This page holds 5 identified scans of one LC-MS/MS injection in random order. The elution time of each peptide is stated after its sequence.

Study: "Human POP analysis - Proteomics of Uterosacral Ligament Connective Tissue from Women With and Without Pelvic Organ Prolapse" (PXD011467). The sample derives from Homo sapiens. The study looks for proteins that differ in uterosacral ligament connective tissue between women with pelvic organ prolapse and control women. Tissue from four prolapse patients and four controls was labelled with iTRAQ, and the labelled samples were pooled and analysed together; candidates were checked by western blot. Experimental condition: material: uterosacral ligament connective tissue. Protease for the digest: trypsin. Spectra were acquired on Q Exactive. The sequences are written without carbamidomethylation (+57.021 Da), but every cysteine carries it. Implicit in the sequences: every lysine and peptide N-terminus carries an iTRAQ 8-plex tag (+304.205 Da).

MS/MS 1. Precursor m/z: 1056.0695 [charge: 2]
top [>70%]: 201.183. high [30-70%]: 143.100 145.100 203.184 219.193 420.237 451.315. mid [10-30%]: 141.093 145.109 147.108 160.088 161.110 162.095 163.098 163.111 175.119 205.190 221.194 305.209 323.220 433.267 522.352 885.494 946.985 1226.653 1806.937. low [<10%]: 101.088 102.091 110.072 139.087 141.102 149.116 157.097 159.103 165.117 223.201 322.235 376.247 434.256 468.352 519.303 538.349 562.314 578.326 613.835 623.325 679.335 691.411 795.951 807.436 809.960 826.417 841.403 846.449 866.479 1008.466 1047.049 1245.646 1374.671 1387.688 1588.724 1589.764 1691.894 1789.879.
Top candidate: DVCKN[Deamidated]YAEAK
Probability correct: 90%
Peak assignments: cleaved tag (305.209), b1 (420.237), y1 (451.315), b2 (519.303), y2 (522.352), b5^2 (613.835), b3 (679.335), y9^2 (846.449), y5 (885.494), b5 (1226.653), y9 (1691.894)
Recorded at 25.9 min

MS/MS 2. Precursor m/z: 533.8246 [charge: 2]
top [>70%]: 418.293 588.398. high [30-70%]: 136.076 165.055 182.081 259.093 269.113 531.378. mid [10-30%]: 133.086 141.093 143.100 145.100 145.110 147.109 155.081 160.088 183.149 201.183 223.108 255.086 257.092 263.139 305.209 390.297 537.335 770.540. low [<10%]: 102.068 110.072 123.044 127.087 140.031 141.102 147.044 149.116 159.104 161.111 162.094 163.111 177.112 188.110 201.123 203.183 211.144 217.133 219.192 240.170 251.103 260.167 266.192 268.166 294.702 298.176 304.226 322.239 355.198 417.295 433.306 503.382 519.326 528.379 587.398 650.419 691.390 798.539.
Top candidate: ILGPLSY
Probability correct: 90%
Peak assignments: int. GP-CO (127.087), imm. Y (136.076), int. GP (155.081), y1 (182.081), int. PL-CO (183.149), int. LS (201.123), int. PL (211.144), y2-H2O (251.103), int. LGP (268.166), y2 (269.113), int. PLS (298.176), cleaved tag (305.209), int. GPLS (355.198), a1 (390.297), b1 (418.293), a2 (503.382), b2 (531.378), b3 (588.398), a5 (770.540), b5 (798.539)
Recorded at 85.3 min

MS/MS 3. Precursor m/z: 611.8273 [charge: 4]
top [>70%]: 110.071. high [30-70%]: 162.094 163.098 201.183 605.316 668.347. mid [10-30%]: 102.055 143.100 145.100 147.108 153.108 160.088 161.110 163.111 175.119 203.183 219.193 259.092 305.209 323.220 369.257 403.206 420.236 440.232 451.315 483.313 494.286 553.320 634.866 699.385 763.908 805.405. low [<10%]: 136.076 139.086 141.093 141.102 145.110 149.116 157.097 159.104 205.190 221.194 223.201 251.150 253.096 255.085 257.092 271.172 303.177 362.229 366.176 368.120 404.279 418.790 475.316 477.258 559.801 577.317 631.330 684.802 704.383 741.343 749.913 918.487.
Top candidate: KVETSDEEIHDLHQR
Probability correct: 99%
Peak assignments: imm. E (102.055), imm. H (110.071), y1 (175.119), y2 (303.177), cleaved tag (305.209), int. IHD (366.176), b1^2 (369.257), y6^2 (403.206), b2^2 (418.790), y3 (440.232), b3^2 (483.313), y4 (553.320), b11^3 (631.330), b6^2 (634.866), y5 (668.347), b7^2 (699.385), b8^2 (763.908), y6 (805.405), y7 (918.487)
Recorded at 31.6 min

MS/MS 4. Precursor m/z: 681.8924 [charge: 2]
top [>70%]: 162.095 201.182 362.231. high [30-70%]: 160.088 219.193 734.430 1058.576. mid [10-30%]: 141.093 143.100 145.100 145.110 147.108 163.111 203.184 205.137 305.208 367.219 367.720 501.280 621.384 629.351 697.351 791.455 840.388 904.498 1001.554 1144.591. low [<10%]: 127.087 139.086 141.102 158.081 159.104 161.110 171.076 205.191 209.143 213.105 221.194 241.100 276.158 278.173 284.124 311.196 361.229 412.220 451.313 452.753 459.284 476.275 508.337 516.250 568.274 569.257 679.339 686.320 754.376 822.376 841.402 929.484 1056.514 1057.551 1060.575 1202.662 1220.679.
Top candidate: GPP[Oxidation]GP[Oxidation]P[Oxidation]GK
Probability correct: 90%
Peak assignments: int. P[Oxidation]GP[Oxidation] (284.124), cleaved tag (305.208), b1 (362.231), y4^2 (367.720), y1 (451.313), y6^2 (452.753), b2 (459.284), y7^2 (501.280), y2 (508.337), y3 (621.384), b4 (629.351), y4 (734.430), y5 (791.455), y6 (904.498), y7 (1001.554)
Recorded at 11.6 min

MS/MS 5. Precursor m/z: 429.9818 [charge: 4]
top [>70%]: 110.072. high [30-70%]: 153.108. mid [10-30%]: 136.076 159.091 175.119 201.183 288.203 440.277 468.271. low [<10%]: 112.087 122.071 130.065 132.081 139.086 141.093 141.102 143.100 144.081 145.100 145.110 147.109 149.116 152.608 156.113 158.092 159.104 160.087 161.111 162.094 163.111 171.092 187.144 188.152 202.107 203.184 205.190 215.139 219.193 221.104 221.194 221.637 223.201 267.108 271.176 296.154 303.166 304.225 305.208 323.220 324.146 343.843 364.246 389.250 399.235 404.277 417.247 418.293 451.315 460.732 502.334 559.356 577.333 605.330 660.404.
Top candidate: YHWEHTGLTLR
Probability correct: 99%
Peak assignments: imm. H (110.072), imm. R-NH3 (112.087), imm. Y (136.076), y1-NH3 (158.092), imm. W (159.091), y1 (175.119), int. LT-CO (187.144), int. LT (215.139), int. EH (267.108), y2-NH3 (271.176), y2 (288.203), int. HW (324.146), y3 (389.250), y7^2 (399.235), a1 (440.277), b4^2 (460.732), b1 (468.271), y4 (502.334), y5 (559.356), b2 (605.330), y6 (660.404)
Recorded at 41.6 min